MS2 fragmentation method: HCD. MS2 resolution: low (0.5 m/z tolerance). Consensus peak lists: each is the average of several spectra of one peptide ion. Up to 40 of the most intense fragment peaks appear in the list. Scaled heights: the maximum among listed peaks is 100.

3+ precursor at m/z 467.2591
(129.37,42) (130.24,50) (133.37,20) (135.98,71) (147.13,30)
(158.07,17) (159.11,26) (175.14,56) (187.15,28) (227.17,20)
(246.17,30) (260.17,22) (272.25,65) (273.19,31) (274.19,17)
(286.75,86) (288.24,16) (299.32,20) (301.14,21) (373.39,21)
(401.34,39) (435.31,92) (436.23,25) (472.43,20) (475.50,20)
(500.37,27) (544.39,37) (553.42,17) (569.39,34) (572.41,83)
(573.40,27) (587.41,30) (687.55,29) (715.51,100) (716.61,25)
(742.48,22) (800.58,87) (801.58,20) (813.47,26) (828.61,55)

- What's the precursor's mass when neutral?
  The value is 1398.755 Da, the product of (m/z − 1.00728) and 3.

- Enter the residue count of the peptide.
  Residue count: 12.

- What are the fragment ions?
  y1 at 175.14 | y2 at 272.25 | y3 at 435.31 | y4 at 572.41 | y4++ at 286.75 | y6 at 742.48 | y7 at 813.47 | y8+++ at 301.14 | b2 at 288.24 | b3 at 401.34 | b5 at 587.41 | b7 at 715.51 | b8 at 828.61 | y1-NH3 at 158.07 | b5-H2O at 569.39 | a2 at 260.17 | a3 at 373.39 | b4 or y9++ at 500.37 | y3 isotope at 436.23 | y4 isotope at 573.40 | b7 isotope at 716.61

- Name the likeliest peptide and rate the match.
  RMLVSAGLHYPR
Confidence: near certain
Competing matches: none close

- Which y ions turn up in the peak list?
  y1, y2, y3, y4, y6, y7 and y8.

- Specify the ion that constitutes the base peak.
  m/z 715.51: b7, the first 7 residues (RMLVSAG), charge 1+.

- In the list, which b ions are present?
  b2, b3, b5, b7 and b8.

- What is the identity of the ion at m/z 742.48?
  Ion y6 is the peak at m/z 742.48: the last 6 residues (GLHYPR), charge 1+.